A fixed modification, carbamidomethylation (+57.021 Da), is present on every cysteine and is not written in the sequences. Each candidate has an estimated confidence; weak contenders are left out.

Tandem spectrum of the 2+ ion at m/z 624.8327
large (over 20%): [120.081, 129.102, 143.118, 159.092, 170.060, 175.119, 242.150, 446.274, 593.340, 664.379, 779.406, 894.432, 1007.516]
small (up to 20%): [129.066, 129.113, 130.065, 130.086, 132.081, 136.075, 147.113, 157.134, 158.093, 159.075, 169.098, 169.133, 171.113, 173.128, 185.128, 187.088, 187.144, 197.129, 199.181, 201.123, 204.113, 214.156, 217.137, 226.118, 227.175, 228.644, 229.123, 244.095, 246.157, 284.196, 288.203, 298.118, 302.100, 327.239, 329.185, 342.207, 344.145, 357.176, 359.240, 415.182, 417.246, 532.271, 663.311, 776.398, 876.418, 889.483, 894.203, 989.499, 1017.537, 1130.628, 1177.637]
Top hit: AGILDDAFSLAR [high]
PTMs: none
Chemical formula: C55H89N15O18
Theoretical neutral mass: 1247.6510 Da
Precursor error: -0.1 ppm
Matched intensity: 66%
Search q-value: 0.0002
Protein: Aminopeptidase (ENPEP, A0A8V0XJV4)
Residues: 641-652
Taxon: Gallus gallus
Neutral mass: 1247.651 Da
Peak labels: 894.432 y8; 242.150 b3; 1007.516 y9; 779.406 y7; 664.379 y6; 175.119 y1; 120.081 imm F; 593.340 y5; 446.274 y4; 143.118 internal GI-CO; 199.181 internal IL-CO; 214.156 a3; 246.157 y2; 201.123 internal SL; 129.066 b2; 171.113 internal GI; 173.128 internal SL-CO; 344.145 internal LDD; 359.240 y3; 158.093 y1-NH3; 227.175 internal IL; 157.134 internal LA-CO; 876.418 y8-H2O; 415.182 internal LDDA; 302.100 internal DDA; 284.196 internal GIL; 989.499 y9-H2O; 129.113 imm R; 185.128 internal LA

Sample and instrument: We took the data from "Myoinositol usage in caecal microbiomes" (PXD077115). Sample source (organism): Gallus gallus. Conditions of this sample: material: enrichment culture cell pellet from caecal digesta; treatment: 13C-labelled myo-inositol, 1 mM; dose: 1 mM; time: 8 hour incubation; medium: anaerobic minimal medium, 39 °C. Enzymatic digestion was performed using trypsin. Tandem mass spectra were obtained on Q Exactive HF by means of HCD fragmentation.